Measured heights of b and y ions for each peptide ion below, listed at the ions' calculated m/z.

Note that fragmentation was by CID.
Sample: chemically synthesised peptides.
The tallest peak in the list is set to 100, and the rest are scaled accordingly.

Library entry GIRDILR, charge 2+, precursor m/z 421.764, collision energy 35
171.113 | 7 (b2)
175.119 | 67 (y1)
278.166 | 1 (b5 2+)
288.203 | 13 (y2)
327.214 | 12 (b3)
334.708 | 2 (b6 2+)
336.711 | 20 (y5 2+)
393.253 | 12 (y6 2+)
401.287 | 100 (y3)
442.241 | 79 (b4)
516.314 | 32 (y4)
555.325 | 18 (b5)
668.409 | 76 (b6)
672.415 | 9 (y5)

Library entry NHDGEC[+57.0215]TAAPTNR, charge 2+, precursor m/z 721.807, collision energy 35
252.109 | 12 (b2)
390.210 | 2 (y3)
487.262 | 87 (y4)
553.200 | 6 (b5)
558.299 | 22 (y5)
577.730 | 4 (b11 2+)
596.257 | 4 (y11 2+)
629.337 | 9 (y6)
634.752 | 5 (b12 2+)
664.786 | 15 (y12 2+)
713.231 | 100 (b6)
730.384 | 9 (y7)
814.278 | 4 (b7)
885.316 | 10 (b8)
890.415 | 19 (y8)
956.353 | 41 (b9)
1076.479 | 35 (y10)
1191.506 | 34 (y11)
1328.565 | 6 (y12)

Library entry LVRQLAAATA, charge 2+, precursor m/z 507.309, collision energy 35
191.103 | 14 (y2)
262.140 | 6 (y3)
333.177 | 3 (y4)
369.261 | 3 (b3)
376.742 | 1 (b7 2+)
404.214 | 9 (y5)
412.261 | 14 (b8 2+)
450.767 | 3 (y9 2+)
462.785 | 100 (b9 2+)
497.319 | 6 (b4)
610.404 | 10 (b5)
645.357 | 4 (y7)
681.441 | 29 (b6)
752.478 | 21 (b7)
801.458 | 4 (y8)
823.515 | 41 (b8)

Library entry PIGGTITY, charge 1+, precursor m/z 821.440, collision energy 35
268.166 | 6 (b3)
283.129 | 17 (y2)
325.187 | 16 (b4)
396.213 | 3 (y3)
426.235 | 35 (b5)
539.319 | 81 (b6)
554.282 | 4 (y5)
611.304 | 17 (y6)
640.366 | 100 (b7)
724.388 | 6 (y7)

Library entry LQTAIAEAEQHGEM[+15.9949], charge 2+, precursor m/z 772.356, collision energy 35
242.150 | 8 (b2)
343.198 | 5 (b3)
352.117 | 4 (y3)
414.235 | 8 (b4)
489.176 | 12 (y4)
509.201 | 11 (y9 2+)
527.319 | 15 (b5)
596.801 | 1 (b11 2+)
598.356 | 10 (b6)
601.261 | 3 (y11 2+)
617.235 | 11 (y5)
625.312 | 2 (b12 2+)
651.785 | 9 (y12 2+)
689.833 | 22 (b13 2+)
715.814 | 2 (y13 2+)
727.398 | 15 (b7)
746.277 | 35 (y6)
798.436 | 9 (b8)
817.315 | 41 (y7)
927.478 | 8 (b9)
946.357 | 49 (y8)
1017.394 | 100 (y9)
1055.537 | 5 (b10)
1130.478 | 31 (y10)
1192.596 | 8 (b11)
1201.515 | 15 (y11)
1249.617 | 2 (b12)
1302.563 | 39 (y12)
1378.660 | 26 (b13)

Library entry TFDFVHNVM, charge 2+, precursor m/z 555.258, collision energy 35
249.127 | 33 (y2)
364.150 | 15 (b3)
374.177 | 1 (b6 2+)
431.198 | 8 (b7 2+)
480.732 | 82 (b8 2+)
500.229 | 20 (y4)
504.734 | 5 (y8 2+)
511.219 | 10 (b4)
599.297 | 13 (y5)
610.287 | 4 (b5)
746.365 | 17 (y6)
747.346 | 9 (b6)
861.392 | 100 (y7)
960.457 | 54 (b8)
1008.461 | 1 (y8)

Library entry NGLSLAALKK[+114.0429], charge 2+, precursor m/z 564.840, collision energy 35
172.072 | 3 (b2)
261.156 | 25 (y1)
285.156 | 38 (b3)
372.188 | 14 (b4)
389.251 | 40 (y2)
422.766 | 3 (y7 2+)
479.308 | 10 (y8 2+)
485.272 | 9 (b5)
502.335 | 43 (y3)
507.819 | 38 (y9 2+)
556.309 | 88 (b6)
573.372 | 49 (y4)
627.346 | 8 (b7)
644.409 | 80 (y5)
740.430 | 16 (b8)
757.493 | 33 (y6)
844.525 | 100 (y7)
868.525 | 12 (b9)
957.609 | 2 (y8)

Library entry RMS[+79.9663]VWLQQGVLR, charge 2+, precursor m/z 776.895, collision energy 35
288.149 | 31 (b2)
387.271 | 2 (y3)
407.251 | 13 (y7 2+)
427.193 | 7 (b6 2+)
444.293 | 19 (y4)
455.147 | 5 (b3)
491.222 | 3 (b7 2+)
500.290 | 3 (y8 2+)
554.216 | 9 (b4)
555.252 | 15 (b8 2+)
572.352 | 29 (y5)
583.762 | 11 (b9 2+)
633.324 | 14 (y10 2+)
689.839 | 7 (b11 2+)
698.844 | 14 (y11 2+)
700.410 | 67 (y6)
740.295 | 36 (b5)
813.494 | 49 (y7)
853.379 | 44 (b6)
981.438 | 28 (b7)
999.573 | 100 (y8)
1098.642 | 64 (y9)
1109.496 | 15 (b8)
1166.518 | 7 (b9)
1265.586 | 45 (b10)
1378.670 | 19 (b11)

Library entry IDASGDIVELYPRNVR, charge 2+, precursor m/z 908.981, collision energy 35
559.236 | 1 (b6)
573.325 | 1 (y9 2+)
629.867 | 33 (y10 2+)
641.384 | 3 (y5)
672.320 | 2 (b7)
687.380 | 2 (y11 2+)
715.370 | 2 (b13 2+)
759.407 | 3 (y13 2+)
794.926 | 100 (y14 2+)
804.448 | 2 (y6)
852.439 | 2 (y15 2+)
900.431 | 8 (b9)
917.532 | 3 (y7)
1046.574 | 1 (y8)
1642.844 | 2 (b15)

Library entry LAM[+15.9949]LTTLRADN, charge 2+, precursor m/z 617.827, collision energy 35
248.088 | 5 (y2)
319.125 | 11 (y3)
332.164 | 47 (b3)
345.182 | 5 (y6 2+)
395.706 | 11 (y7 2+)
445.248 | 26 (b4)
452.248 | 16 (y8 2+)
458.768 | 11 (b8 2+)
475.226 | 84 (y4)
494.286 | 21 (b9 2+)
525.766 | 79 (y9 2+)
546.296 | 47 (b5)
551.800 | 79 (b10 2+)
561.285 | 37 (y10 2+)
588.310 | 79 (y5)
647.343 | 16 (b6)
689.358 | 95 (y6)
760.427 | 21 (b7)
790.405 | 100 (y7)
903.489 | 63 (y8)
916.528 | 53 (b8)
987.566 | 32 (b9)
1050.525 | 21 (y9)
1102.593 | 26 (b10)

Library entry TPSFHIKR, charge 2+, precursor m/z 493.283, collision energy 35
175.119 | 17 (y1)
199.108 | 10 (b2)
277.182 | 13 (y4 2+)
286.140 | 3 (b3)
303.214 | 13 (y2)
350.716 | 14 (y5 2+)
394.232 | 100 (y6 2+)
406.227 | 3 (b7 2+)
416.298 | 21 (y3)
433.208 | 8 (b4)
442.759 | 85 (y7 2+)
553.357 | 33 (y4)
570.267 | 4 (b5)
683.351 | 16 (b6)
700.425 | 29 (y5)
787.457 | 37 (y6)
811.446 | 18 (b7)
884.510 | 2 (y7)

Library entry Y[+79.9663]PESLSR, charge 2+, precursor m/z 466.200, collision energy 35
175.119 | 10 (y1)
262.151 | 33 (y2)
296.158 | 1 (y5 2+)
341.090 | 100 (b2)
344.685 | 70 (y6 2+)
375.235 | 30 (y3)
462.267 | 33 (y4)
557.164 | 11 (b4)
591.310 | 78 (y5)
670.248 | 11 (b5)
688.362 | 14 (y6)
757.280 | 1 (b6)

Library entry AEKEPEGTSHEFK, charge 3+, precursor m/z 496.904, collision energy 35
201.087 | 12 (b2)
294.181 | 31 (y2)
324.161 | 7 (y5 2+)
329.182 | 7 (b3)
342.664 | 7 (b6 2+)
374.685 | 5 (y6 2+)
403.196 | 36 (y7 2+)
421.698 | 5 (b8 2+)
423.224 | 7 (y3)
458.225 | 26 (b4)
465.214 | 2 (b9 2+)
467.717 | 14 (y8 2+)
516.243 | 45 (y9 2+)
533.744 | 5 (b10 2+)
560.283 | 10 (y4)
580.765 | 38 (y10 2+)
598.265 | 57 (b11 2+)
644.812 | 100 (y11 2+)
647.315 | 17 (y5)
671.799 | 17 (b12 2+)
684.320 | 12 (b6)
709.333 | 12 (y12 2+)
748.362 | 5 (y6)
805.384 | 17 (y7)
1031.479 | 5 (y9)